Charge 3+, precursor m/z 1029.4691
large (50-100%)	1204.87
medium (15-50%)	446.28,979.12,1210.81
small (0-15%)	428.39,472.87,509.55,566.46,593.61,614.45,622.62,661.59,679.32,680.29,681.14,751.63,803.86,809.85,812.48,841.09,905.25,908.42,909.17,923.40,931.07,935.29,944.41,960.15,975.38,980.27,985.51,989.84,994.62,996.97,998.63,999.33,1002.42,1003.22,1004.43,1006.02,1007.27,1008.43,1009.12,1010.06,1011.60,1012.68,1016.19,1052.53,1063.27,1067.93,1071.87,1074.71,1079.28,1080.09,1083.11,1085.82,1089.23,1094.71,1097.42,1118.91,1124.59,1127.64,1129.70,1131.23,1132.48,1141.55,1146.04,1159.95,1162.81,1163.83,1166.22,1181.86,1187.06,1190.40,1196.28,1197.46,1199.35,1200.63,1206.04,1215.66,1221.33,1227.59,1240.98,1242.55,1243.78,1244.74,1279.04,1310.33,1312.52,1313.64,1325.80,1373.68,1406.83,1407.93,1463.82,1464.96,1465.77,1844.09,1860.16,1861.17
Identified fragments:
b8 679.32
y17 2+ 812.48
y18 2+ 841.09
y10 944.41
b21 2+ 979.12
b22-H2O 2+ or y21-NH3 2+ 998.63
y21 2+ 1007.27
y25 2+ 1204.87
y13 1227.59
y29 2+ 1373.68
b15 1406.83
b15 isotope 1407.93
b16 1463.82
b16 isotope 1464.96
Match: GLP(ox)GPP(ox)GAP(ox)GPQGFQGPP(ox)GEPGEP(ox)GGSGP(ox)MGPR, less likely, 20%; alternatively GLP(ox)GPP(ox)GAPGP(ox)QGFQGPP(ox)GEPGEP(ox)GGSGPM(ox)GPR, less likely, 5%

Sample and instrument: Sample organism: Mus musculus. Conditions of this sample: strain: C57BL/6J; material: soleus muscle; treatment: hypergravity. Peptides were generated by digestion with trypsin. What were the spectra measured on? LTQ Orbitrap Elite. Fragments were measured at unit resolution, so match them within 0.5 m/z.